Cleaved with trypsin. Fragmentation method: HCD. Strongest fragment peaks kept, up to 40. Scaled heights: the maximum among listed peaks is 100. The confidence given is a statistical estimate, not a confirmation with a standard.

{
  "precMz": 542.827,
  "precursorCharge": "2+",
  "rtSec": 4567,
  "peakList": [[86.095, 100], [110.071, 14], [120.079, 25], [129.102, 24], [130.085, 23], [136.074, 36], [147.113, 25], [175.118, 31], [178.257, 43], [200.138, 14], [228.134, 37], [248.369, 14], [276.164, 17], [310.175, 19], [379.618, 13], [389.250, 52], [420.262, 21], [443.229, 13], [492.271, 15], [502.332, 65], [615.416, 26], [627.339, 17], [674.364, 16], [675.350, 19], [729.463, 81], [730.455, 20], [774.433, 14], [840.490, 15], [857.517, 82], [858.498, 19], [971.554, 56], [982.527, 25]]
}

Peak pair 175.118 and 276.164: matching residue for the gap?
Gap of 101.046 observed, consistent with residue mass 101.048 for threonine (T).

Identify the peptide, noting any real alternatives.
INQNLLLTR (confident)

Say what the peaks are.
m/z 86.095: imm. L/I
m/z 175.118: y1
m/z 200.138: a2
m/z 228.134: b2
m/z 276.164: y2
m/z 389.250: y3
m/z 420.262: y7-H2O²⁺
m/z 502.332: y4
m/z 615.416: y5
m/z 729.463: y6
m/z 840.490: y7-NH3
m/z 857.517: y7
m/z 971.554: y8

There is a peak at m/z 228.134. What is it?
Assignment for m/z 228.134: b2, i.e. the first 2 residues (IN), charge 1+.

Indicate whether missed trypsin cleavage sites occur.
Missed cleavages: none.

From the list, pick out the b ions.
b2.